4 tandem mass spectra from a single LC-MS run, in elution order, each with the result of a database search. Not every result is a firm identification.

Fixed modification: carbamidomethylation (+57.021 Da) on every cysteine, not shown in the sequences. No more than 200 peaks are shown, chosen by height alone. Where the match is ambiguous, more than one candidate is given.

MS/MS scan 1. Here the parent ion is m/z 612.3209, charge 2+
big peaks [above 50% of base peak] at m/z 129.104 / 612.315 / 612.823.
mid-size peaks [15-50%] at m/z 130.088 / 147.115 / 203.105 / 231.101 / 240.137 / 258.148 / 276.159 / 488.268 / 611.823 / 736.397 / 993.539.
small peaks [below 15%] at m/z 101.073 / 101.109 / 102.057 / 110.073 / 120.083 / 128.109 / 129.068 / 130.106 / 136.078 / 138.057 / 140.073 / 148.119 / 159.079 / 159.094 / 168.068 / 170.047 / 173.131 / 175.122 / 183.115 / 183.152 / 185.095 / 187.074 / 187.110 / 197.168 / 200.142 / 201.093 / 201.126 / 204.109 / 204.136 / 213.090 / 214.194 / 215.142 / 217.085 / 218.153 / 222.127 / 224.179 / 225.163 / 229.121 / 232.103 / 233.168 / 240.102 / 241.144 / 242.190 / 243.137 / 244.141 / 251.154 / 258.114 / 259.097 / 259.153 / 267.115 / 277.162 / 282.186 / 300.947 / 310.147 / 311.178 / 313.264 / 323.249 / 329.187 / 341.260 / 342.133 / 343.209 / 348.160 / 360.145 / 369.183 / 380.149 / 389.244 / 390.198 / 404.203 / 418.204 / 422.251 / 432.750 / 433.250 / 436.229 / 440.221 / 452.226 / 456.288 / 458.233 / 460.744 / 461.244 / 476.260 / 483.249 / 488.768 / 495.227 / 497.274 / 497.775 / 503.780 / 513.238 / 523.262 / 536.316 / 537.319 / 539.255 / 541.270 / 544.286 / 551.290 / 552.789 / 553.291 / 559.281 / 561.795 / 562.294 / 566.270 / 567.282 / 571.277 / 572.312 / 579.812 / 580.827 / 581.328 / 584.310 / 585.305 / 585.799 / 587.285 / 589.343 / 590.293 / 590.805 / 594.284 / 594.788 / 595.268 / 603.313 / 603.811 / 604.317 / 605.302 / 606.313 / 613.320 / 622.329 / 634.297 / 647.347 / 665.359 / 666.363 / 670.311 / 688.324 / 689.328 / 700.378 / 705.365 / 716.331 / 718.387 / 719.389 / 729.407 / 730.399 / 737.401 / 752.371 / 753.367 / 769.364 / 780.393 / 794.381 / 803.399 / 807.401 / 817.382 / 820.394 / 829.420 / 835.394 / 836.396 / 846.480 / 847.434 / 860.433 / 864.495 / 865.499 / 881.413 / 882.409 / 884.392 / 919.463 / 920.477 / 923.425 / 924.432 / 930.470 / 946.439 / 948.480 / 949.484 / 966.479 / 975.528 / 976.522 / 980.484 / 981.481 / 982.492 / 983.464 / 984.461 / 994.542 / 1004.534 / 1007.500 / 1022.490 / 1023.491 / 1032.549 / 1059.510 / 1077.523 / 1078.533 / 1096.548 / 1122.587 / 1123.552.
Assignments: 147.12 is y1 +K, 276.16 is y2 +E, 389.24 is y3 +I, 536.32 is y4 +F, 665.36 is y5 +E, 736.40 is y6 +A, 864.50 is y7 +K, 432.75 is y7^2+, 993.54 is y8 +E, 497.27 is y8^2+, 1122.59 is y9 +E, 561.80 is y9^2+, 231.10 is b2 +TE, 360.15 is b3 +E, 559.28 is b5 +KA, 688.32 is b6 +E, 835.39 is b7 +F, 418.20 is b7^2+, 948.48 is b8 +I, 1077.52 is b9 +E, 129.10 is y1-18, 130.09 is y1-17, 258.15 is y2-18, 647.35 is y5-18, 718.39 is y6-18, 846.48 is y7-18, 975.53 is y8-18, 488.27 is y8-18^2+, 552.79 is y9-18^2+, 213.09 is b2-18, 342.13 is b3-18, 541.27 is b5-18, 670.31 is b6-18, 817.38 is b7-18, 930.47 is b8-18, 1059.51 is b9-18, 203.11 is a2, 807.40 is a7, 603.31 is parent-18^2+, 200.14 is internal KA, 215.14 is internal IE-28, 243.14 is internal IE, 259.10 is internal EE, 311.18 is internal EKA-18, 329.19 is internal EKA, 348.16 is internal AEF, 458.23 is internal EEKA, 461.24 is internal AEFI, 476.26 is internal KAEF, 101.11 is immonium K, 102.06 is immonium E, 120.08 is immonium F, 130.11 is y1-18 13C, 148.12 is y1 13C, 204.11 is a2 13C, 232.10 is b2 13C, 244.14 is internal IE 13C, 259.15 is y2-18 13C, 277.16 is y2 13C, 433.25 is y7^2+ 13C, 488.77 is y8-18^2+ 13C, 497.78 is y8^2+ 13C, 537.32 is y4 13C, 553.29 is y9-18^2+ 13C, 562.29 is y9^2+ 13C, 603.81 is parent-18^2+ 13C, 604.32 is parent-18^2+ 13C2, 666.36 is y5 13C, 689.33 is b6 13C, 719.39 is y6-18 13C, 737.40 is y6 13C, 836.40 is b7 13C, 865.50 is y7 13C, 949.48 is b8 13C, 994.54 is y8 13C, 1078.53 is b9 13C
Proposed sequence: TEEKAEFIEK - 99%
Modified residues: none
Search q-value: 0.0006

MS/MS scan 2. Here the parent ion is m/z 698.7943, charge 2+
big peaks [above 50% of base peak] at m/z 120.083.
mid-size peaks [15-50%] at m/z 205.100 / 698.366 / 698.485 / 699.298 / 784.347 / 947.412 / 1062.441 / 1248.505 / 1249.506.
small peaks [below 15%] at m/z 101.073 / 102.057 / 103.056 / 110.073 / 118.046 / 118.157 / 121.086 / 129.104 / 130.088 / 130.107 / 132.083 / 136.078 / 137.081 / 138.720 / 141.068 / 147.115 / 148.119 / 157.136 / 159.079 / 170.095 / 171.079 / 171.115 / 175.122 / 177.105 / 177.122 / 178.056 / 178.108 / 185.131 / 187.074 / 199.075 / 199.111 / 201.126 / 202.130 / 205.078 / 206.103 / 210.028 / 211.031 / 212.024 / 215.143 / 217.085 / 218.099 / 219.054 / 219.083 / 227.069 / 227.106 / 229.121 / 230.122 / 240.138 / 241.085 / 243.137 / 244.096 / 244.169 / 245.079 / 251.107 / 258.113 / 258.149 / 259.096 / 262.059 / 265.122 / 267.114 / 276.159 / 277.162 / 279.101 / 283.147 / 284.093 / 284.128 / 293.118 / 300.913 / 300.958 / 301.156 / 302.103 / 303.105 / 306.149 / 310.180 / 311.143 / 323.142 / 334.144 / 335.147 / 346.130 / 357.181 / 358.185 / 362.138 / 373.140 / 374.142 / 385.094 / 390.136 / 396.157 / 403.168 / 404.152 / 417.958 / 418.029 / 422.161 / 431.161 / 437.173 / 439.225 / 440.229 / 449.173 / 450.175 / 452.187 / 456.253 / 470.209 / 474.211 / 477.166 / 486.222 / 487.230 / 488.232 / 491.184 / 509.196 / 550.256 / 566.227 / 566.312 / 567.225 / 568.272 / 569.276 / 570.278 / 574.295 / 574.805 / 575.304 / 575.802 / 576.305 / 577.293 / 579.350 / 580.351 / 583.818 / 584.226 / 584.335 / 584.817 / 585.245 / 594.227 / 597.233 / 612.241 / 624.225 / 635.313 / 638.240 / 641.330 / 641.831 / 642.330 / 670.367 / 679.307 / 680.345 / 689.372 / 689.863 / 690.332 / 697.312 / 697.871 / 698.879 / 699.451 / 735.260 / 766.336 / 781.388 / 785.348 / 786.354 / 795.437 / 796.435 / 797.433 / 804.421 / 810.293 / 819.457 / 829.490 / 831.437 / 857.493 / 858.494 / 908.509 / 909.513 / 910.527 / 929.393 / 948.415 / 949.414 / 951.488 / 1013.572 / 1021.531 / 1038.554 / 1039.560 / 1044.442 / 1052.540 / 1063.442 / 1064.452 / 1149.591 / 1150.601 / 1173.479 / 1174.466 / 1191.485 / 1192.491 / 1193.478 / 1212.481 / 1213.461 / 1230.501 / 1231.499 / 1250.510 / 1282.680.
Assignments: 147.12 is y1 +K, 276.16 is y2 +E, 439.23 is y3 +Y, 568.27 is y4 +E, 784.35 is y6 +SE, 947.41 is y7 +Y, 474.21 is y7^2+, 1062.44 is y8 +D, 1191.49 is y9 +E, 1248.51 is y10 +G, 205.10 is b2 +FG, 334.14 is b3 +E, 449.17 is b4 +D, 612.24 is b5 +Y, 129.10 is y1-18, 130.09 is y1-17, 258.15 is y2-18, 550.26 is y4-18, 679.31 is y5-18, 766.34 is y6-18, 929.39 is y7-18, 1173.48 is y9-18, 1174.47 is y9-17, 1230.50 is y10-18, 431.16 is b4-18, 594.23 is b5-18, 177.11 is a2, 306.15 is a3, 159.08 is internal GE-28, 187.07 is internal GE, 199.08 is internal SE-18, 217.09 is internal SE, 227.07 is internal ED-18, 241.09 is internal EE-18, 245.08 is internal ED, 251.11 is internal YS, 259.10 is internal EE, 265.12 is internal EY-28, 279.10 is internal DY, 284.09 is internal GED-18, 293.12 is internal EY, 302.10 is internal GED, 346.13 is internal SEE, 404.15 is internal EEY-18, 422.16 is internal EEY, 509.20 is internal YSEE, 102.06 is immonium E, 120.08 is immonium F, 136.08 is immonium Y, 121.09 is immonium F 13C, 130.11 is y1-18 13C, 137.08 is immonium Y 13C, 148.12 is y1 13C, 178.11 is a2 13C, 206.10 is b2 13C, 277.16 is y2 13C, 303.11 is internal GED 13C, 335.15 is b3 13C, 440.23 is y3 13C, 450.18 is b4 13C, 569.28 is y4 13C, 570.28 is y4 13C2, 785.35 is y6 13C, 786.35 is y6 13C2, 948.42 is y7 13C, 949.41 is y7 13C2, 1063.44 is y8 13C, 1064.45 is y8 13C2, 1192.49 is y9 13C, 1231.50 is y10-18 13C, 1249.51 is y10 13C, 1250.51 is y10 13C2
Proposed sequence: FGEDYSEEYEK isolated at M+1 - 99%
Modified residues: none
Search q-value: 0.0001

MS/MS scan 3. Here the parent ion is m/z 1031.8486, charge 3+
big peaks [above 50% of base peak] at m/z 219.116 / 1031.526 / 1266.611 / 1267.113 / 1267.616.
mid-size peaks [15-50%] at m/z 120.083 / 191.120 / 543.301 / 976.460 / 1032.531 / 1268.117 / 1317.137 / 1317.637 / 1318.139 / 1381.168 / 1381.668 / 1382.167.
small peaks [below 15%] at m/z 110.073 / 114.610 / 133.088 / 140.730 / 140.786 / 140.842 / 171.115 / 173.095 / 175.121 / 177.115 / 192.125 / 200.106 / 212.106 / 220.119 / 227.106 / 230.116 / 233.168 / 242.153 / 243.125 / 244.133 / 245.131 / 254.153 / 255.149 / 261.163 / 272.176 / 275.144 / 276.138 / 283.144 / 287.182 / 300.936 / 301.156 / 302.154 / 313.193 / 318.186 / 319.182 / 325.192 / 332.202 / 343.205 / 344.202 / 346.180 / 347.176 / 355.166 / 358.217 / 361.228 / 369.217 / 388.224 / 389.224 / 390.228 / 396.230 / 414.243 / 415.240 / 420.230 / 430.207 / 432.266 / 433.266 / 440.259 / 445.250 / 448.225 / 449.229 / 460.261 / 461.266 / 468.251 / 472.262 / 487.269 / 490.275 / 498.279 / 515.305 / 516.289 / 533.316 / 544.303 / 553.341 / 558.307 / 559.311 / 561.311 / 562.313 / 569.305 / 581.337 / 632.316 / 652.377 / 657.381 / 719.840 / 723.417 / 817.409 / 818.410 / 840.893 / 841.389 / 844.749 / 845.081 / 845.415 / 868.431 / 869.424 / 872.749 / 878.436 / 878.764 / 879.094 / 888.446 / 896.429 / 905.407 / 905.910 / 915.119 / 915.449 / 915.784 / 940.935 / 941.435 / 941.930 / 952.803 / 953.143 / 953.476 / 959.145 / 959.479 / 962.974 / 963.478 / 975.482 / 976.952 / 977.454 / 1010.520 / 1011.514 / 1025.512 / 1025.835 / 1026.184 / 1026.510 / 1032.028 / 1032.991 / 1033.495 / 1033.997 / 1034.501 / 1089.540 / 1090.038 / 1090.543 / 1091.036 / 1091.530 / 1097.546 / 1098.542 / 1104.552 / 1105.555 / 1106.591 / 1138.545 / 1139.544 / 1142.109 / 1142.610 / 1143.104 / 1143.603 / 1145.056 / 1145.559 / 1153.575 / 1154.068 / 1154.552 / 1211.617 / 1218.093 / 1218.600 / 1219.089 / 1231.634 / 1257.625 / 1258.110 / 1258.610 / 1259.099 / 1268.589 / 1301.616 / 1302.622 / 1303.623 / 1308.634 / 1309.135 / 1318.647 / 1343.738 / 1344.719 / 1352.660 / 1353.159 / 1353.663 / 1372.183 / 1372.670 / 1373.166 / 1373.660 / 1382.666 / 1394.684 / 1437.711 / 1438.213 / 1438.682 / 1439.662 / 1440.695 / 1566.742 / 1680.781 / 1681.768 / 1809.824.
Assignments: 175.12 is y1 +R, 272.18 is y2 +P, 487.27 is y5 +GSA, 558.31 is y6 +A, 657.38 is y7 +V, 817.41 is y8 +C, 888.45 is y9 +A, 975.48 is y10 +S, 1138.55 is y11 +Y, 1301.62 is y12 +Y, 1438.68 is y13 +H, 719.84 is y13^2+, 1566.74 is y14 +Q, 1680.78 is y15 +N, 840.89 is y15^2+, 1809.82 is y16 +E, 905.41 is y16^2+, 940.94 is y17^2+ +A, 976.46 is y18^2+ +A, 1089.54 is y20^2+ +LL, 1153.58 is y21^2+ +Q, 1218.09 is y22^2+ +E, 1266.61 is y23^2+ +P, 1317.14 is y24^2+ +T, 1352.66 is y25^2+ +A, 1381.17 is y26^2+ +G, 1437.71 is y27^2+ +I, 219.12 is b2 +AF, 332.20 is b3 +I, 389.22 is b4 +G, 460.26 is b5 +A, 561.31 is b6 +T, 255.15 is y2-17, 1145.06 is y21-17^2+, 1258.11 is y23-17^2+, 1308.63 is y24-17^2+, 1372.67 is y26-17^2+, 543.30 is b6-18, 191.12 is a2, 361.23 is a4, 432.27 is a5, 533.32 is a6, 1025.51 is parent-18^3+, 171.12 is internal IG, 173.10 is internal AT, 212.11 is internal GAT-18, 227.11 is internal PE, 230.12 is internal GAT, 233.17 is internal FI-28, 242.15 is internal QL, 261.16 is internal FI, 318.19 is internal FIG, 343.21 is internal IGAT, 355.17 is internal PEQ, 468.25 is internal PEQL, 581.34 is internal PEQLL, 652.38 is internal PEQLLA, 110.07 is immonium H, 120.08 is immonium F, 192.13 is a2 13C, 220.12 is b2 13C, 390.23 is b4 13C, 433.27 is a5 13C, 461.27 is b5 13C, 544.30 is b6-18 13C, 559.31 is y6 13C, 562.31 is b6 13C, 818.41 is y8 13C, 841.39 is y15^2+ 13C, 905.91 is y16^2+ 13C, 941.44 is y17^2+ 13C, 941.93 is y17^2+ 13C2, 1090.04 is y20^2+ 13C, 1090.54 is y20^2+ 13C2, 1091.04 is y20^2+ 13C3, 1139.54 is y11 13C, 1145.56 is y21-17^2+ 13C, 1154.07 is y21^2+ 13C, 1218.60 is y22^2+ 13C, 1258.61 is y23-17^2+ 13C, 1267.11 is y23^2+ 13C, 1267.62 is y23^2+ 13C2, 1268.12 is y23^2+ 13C3, 1302.62 is y12 13C, 1303.62 is y12 13C2, 1309.14 is y24-17^2+ 13C, 1317.64 is y24^2+ 13C, 1318.14 is y24^2+ 13C2, 1318.65 is y24^2+ 13C3, 1353.16 is y25^2+ 13C, 1353.66 is y25^2+ 13C2, 1373.17 is y26-17^2+ 13C, 1373.66 is y26-17^2+ 13C2, 1381.67 is y26^2+ 13C, 1382.17 is y26^2+ 13C2, 1382.67 is y26^2+ 13C3, 1438.21 is y27^2+ 13C
Proposed sequence: AFIGATPEQLLAAENQHYYSACVAGSAPR isolated at M+1 - 99%
Modified residues: only the fixed ones
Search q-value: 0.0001

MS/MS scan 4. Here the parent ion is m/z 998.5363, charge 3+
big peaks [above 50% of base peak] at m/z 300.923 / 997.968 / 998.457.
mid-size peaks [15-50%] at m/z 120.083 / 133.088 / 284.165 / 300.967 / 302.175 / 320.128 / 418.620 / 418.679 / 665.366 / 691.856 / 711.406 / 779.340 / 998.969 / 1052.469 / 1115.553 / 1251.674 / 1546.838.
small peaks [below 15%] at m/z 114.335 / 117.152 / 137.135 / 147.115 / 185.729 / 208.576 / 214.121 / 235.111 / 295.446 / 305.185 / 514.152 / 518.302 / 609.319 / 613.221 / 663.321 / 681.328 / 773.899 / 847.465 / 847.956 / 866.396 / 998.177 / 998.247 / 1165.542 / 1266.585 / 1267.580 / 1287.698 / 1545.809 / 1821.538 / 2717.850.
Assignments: 147.12 is y1 +K, 305.19 is y3 +SA, 518.30 is y5 +NV, 665.37 is y6 +F, 1251.67 is y11, 214.12 is b2 +VN, 120.08 is immonium F
Proposed sequence: VNYLNIN(deam)QINPEQTVTCLLVFNVSAK isolated at M+1 - 15% / VNYLN(deam)INQINPEQTVTCLLVFNVSAK isolated at M+1 - 15% / VNYLNINQIN(deam)PEQTVTCLLVFNVSAK isolated at M+1 - 15% / VNYLNINQINPEQTVTCLLVFNVSAK isolated at M+2 - 5%
Deamidation and a 13C precursor both add about 1 Da.

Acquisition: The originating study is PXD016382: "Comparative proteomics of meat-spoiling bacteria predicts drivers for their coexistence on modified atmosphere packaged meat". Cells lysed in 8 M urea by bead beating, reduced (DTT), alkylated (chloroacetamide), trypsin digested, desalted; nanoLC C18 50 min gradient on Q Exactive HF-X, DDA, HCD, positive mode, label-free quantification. Proteolysis was carried out with trypsin. Instrument: Q Exactive HF-X (fragmentation by HCD).